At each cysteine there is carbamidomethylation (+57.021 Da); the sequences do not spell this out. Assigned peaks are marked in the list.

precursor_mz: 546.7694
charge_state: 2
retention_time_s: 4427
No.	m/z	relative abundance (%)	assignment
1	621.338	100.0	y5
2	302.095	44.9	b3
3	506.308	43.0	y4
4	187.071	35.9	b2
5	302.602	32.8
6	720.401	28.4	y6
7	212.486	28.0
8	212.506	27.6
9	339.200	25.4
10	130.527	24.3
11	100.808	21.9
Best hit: ADDAVDLFAR
Posterior probability: 0.99
Competing matches: none
Modified residues: none; Elemental formula: C47H73N13O17; Mass error: -0.4 ppm; Explained intensity: 61%; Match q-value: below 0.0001

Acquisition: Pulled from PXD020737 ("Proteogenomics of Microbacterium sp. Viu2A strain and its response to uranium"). The sample is from Microbacterium sp. Recorded for this sample: strain: Viu2A. Protease used: trypsin. Acquisition was done on Q Exactive HF.